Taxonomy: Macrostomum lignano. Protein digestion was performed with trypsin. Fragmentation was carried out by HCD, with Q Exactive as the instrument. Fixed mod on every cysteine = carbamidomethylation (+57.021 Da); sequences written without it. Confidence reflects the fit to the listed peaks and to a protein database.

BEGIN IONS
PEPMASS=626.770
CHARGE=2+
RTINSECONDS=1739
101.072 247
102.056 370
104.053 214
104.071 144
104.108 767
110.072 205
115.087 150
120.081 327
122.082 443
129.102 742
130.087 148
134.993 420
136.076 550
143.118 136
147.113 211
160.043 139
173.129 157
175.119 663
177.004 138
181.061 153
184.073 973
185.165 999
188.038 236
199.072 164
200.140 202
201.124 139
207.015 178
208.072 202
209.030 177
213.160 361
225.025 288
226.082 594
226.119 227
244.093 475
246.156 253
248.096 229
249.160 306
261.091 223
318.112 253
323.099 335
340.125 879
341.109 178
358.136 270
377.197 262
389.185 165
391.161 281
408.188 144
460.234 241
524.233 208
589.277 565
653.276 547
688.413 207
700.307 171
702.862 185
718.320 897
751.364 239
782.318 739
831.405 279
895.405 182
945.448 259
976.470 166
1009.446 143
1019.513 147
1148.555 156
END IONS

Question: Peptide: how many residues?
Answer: 10 amino acid residues.

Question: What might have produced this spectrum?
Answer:
1. ENNLEEM[Oxidation]MAR - fairly confident
2. ENNLEEMM[Oxidation]AR - doubtful
Positional isomers that this scan does not fully resolve.

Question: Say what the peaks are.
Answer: y(6)-CH4SO (718.320), b(3)-H2O (340.125), y(6) (782.318), y(1) (175.119), b(2)-H2O (226.082), y(5)-CH4SO (589.277), y(5) (653.276), b(2) (244.093), a(1) (102.056), y(7)-CH4SO (831.405), b(3) (358.136), y(3) (377.197), y(8)-CH4SO (945.448), y(2) (246.156), y(4)-CH4SO (460.234), immonium M (104.053), y(4) (524.233), y(7) (895.405), b(3)-NH3 (341.109), y(8) (1009.446)

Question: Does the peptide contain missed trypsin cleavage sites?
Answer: Zero.

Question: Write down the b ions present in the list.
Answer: b2 and b3.

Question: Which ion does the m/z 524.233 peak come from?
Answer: The peak at m/z 524.233 belongs to y(4), i.e. the last 4 residues (MMAR), charge 1+.

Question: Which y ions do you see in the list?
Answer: y1, y2, y3, y4, y5, y6, y7 and y8.